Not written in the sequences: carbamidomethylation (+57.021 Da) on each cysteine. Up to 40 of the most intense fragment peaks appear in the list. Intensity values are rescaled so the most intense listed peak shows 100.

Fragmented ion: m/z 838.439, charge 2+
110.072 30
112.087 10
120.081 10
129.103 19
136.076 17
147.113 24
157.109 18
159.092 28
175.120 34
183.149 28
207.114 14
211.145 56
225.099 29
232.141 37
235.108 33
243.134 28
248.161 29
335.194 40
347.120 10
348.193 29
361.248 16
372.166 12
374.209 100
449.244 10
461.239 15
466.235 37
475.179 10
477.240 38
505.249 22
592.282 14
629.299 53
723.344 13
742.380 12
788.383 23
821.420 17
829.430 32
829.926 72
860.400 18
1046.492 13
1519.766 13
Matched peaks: 175.120 y1 +R, 1519.766 y14, 157.109 y1-H2O, 742.380 b14-H2O++, 829.430 parent-H2O++, 829.926 parent-NH3++, 112.087 Imm-R-NH3
Top candidate: RPVSIVE[Methyl]SCAMASVR (unlikely)
Precursor neutral mass: 1674.863 Da

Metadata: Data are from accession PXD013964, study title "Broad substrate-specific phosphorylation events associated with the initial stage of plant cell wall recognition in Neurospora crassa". Derived from Neurospora crassa. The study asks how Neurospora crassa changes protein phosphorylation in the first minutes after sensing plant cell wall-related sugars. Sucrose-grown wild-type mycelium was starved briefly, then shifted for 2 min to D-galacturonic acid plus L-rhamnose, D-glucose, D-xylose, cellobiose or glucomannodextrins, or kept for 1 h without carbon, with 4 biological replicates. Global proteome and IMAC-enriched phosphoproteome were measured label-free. Recorded for this sample: strain: FGSC 2489; genotype: wild type; medium: Vogel's salts, pre-grown on 2% sucrose; treatment: cellobiose; dose: 0.5%; time: 2 minute. Proteins were subjected to digestion with trypsin. MS/MS acquired on Q Exactive.